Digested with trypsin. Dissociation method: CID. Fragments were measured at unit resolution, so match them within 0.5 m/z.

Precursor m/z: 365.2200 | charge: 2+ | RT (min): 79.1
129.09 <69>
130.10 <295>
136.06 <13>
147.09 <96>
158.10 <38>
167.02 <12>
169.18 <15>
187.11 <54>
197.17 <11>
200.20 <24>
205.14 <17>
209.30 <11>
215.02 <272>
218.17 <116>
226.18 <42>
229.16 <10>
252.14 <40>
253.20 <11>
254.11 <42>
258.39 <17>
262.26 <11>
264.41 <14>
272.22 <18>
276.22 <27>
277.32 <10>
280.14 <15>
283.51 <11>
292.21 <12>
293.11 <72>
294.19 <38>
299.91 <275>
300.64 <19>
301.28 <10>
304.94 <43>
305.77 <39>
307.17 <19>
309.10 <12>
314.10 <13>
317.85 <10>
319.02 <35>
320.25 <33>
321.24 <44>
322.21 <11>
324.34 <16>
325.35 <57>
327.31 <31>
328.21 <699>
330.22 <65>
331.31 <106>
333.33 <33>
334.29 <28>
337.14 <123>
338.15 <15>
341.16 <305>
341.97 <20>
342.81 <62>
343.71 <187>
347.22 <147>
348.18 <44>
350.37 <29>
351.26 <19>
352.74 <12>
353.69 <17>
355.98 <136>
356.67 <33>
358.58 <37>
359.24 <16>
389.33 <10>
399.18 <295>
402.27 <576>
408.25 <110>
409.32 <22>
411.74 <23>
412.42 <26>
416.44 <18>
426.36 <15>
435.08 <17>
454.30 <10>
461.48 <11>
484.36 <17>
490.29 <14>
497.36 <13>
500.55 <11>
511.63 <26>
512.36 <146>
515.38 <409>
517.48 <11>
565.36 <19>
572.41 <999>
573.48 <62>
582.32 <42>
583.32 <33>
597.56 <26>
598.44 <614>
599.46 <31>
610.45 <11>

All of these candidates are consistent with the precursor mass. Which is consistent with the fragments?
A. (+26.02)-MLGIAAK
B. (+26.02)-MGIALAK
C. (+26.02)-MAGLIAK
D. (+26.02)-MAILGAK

B, (+26.02)-MGIALAK.

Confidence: 85%
Annotated peaks:
y1-H2O: 129.09
a1 or y1-NH3: 130.10
y1: 147.09
b1: 158.10
a2: 187.11
y2-H2O: 200.20
b2: 215.02
y2: 218.17
b3: 328.21
y3: 331.31
b4: 399.18
y4: 402.27
b5: 512.36
y5: 515.38
y6: 572.41
y6 13C: 573.48